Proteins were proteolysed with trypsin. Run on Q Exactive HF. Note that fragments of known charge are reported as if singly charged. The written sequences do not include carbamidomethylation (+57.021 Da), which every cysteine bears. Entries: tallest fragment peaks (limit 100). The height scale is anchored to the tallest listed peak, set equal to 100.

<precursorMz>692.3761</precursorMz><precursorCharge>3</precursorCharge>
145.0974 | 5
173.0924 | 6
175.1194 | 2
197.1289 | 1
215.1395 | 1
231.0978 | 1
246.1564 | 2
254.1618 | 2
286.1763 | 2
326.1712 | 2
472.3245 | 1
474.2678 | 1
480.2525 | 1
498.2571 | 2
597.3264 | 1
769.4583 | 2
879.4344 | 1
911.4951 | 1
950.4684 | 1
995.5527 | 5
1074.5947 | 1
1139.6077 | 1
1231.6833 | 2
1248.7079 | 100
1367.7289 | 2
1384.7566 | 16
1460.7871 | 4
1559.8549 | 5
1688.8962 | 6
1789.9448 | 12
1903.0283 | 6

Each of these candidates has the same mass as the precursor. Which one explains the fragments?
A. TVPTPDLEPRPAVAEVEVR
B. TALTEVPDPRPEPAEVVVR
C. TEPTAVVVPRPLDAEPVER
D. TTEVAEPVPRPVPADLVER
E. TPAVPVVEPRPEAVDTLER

(B)
Totals of matched b and y ions: 2 for A, 12 for B, 2 for C, 3 for D and 1 for E.

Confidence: very strong
Peak annotations:
ion	m/z
y1	175.1194
y4	472.3245
y7	769.4583
y9	995.5527
y11	1248.7079
y13	1460.7871
y14	1559.8549
y15	1688.8962
y16	1789.9448
y17	1903.0283
b2	173.0924
b3	286.1763
y11-NH3	1231.6833
b5-H2O	498.2571
b6-H2O	597.3264
a2	145.0974
internal-VP	197.1289
internal-LT	215.1395
internal-TE	231.0978
internal-PR	254.1618
internal-EVP	326.1712